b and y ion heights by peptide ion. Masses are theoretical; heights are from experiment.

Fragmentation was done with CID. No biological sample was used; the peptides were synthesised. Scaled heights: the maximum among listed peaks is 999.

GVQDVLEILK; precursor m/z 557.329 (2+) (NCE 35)
{157.097, 2} b2
{260.197, 173} y2
{285.156, 90} b3
{308.207, 1} y5++
{357.742, 3} y6++
{373.281, 190} y3
{400.183, 53} b4
{415.255, 1} y7++
{479.284, 999} y8++
{499.251, 386} b5
{502.324, 329} y4
{528.819, 24} y9++
{612.335, 198} b6
{615.408, 585} y5
{714.476, 93} y6
{741.378, 131} b7
{829.503, 356} y7
{854.462, 230} b8
{957.562, 200} y8
{967.546, 324} b9
{1056.630, 1} y9

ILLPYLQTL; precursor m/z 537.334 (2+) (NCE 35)
{227.175, 350} b2
{233.150, 114} y2
{340.259, 499} b3
{361.208, 241} y3
{437.312, 38} b4
{474.292, 160} y4
{600.376, 154} b5
{637.356, 37} y5
{713.460, 357} b6
{734.408, 999} y6
{841.518, 180} b7
{847.492, 80} y7
{942.566, 217} b8
{960.576, 22} y8

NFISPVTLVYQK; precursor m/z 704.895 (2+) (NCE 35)
{262.119, 173} b2
{275.171, 7} y2
{375.203, 451} b3
{376.221, 76} y6++
{438.235, 144} y3
{462.235, 175} b4
{474.282, 20} y8++
{517.798, 11} y9++
{537.303, 68} y4
{559.287, 6} b5
{574.340, 57} y10++
{647.874, 35} y11++
{650.387, 29} y5
{658.356, 31} b6
{751.435, 54} y6
{759.404, 14} b7
{850.503, 8} y7
{872.488, 32} b8
{947.556, 583} y8
{971.556, 104} b9
{1034.588, 999} y9
{1134.619, 14} b10
{1147.672, 446} y10
{1262.678, 25} b11